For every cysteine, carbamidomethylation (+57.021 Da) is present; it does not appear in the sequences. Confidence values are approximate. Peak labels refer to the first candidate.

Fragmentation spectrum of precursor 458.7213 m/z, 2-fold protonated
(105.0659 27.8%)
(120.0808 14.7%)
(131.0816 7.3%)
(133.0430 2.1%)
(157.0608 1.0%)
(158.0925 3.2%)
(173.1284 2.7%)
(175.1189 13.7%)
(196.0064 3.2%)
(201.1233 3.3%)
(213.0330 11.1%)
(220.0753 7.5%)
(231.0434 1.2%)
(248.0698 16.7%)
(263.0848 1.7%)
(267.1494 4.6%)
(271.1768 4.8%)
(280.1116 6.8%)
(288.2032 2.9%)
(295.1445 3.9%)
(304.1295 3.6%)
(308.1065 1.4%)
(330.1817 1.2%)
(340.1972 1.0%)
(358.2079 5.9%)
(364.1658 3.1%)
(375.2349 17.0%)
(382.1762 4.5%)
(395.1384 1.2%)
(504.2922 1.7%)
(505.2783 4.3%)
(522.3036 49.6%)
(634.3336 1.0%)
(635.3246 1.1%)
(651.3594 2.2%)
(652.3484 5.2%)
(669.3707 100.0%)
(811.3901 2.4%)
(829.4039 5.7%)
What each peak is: y1 175.1189, y2 288.2032, y3 375.2349, y4 522.3036, y5 669.3707, y6 829.4039, b2 248.0698, b3 395.1384, y1-17 158.0925, y2-17 271.1768, y3-17 358.2079, y4-18 504.2922, y4-17 505.2783, y5-18 651.3594, y5-17 652.3484, y6-18 811.3901, a2 220.0753, SL-28 internal 173.1284, SL internal 201.1233, FF-28 internal 267.1494, CF-28 internal 280.1116, FF internal 295.1445, CF internal 308.1065, FFS-18 internal 364.1658, FFS internal 382.1762, imm. F 120.0808, imm. C(cam) 133.0430
Candidate: SCFFSLR
Probability: 0.99
Modified residues: only the fixed ones; Elemental formula: C41H61N11O11S; Cleavages seen: 6 of 6; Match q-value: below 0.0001; Protein match: Uncharacterized protein (g.18179, A0A1B6FYU9); Position in protein: 87-93; Observed mass: 915.428 Da; Order not fixed by the main ion series: none

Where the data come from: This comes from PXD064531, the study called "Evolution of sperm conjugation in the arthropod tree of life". The sample: organism: Cuerna striata; material: spermatostyles (pooled from several males); extract: SDS-PAGE gel slice, in-gel tryptic digest; fraction: gel slice 3. Peptides were produced with trypsin as the protease. The instrument in this experiment was Orbitrap Fusion Lumos.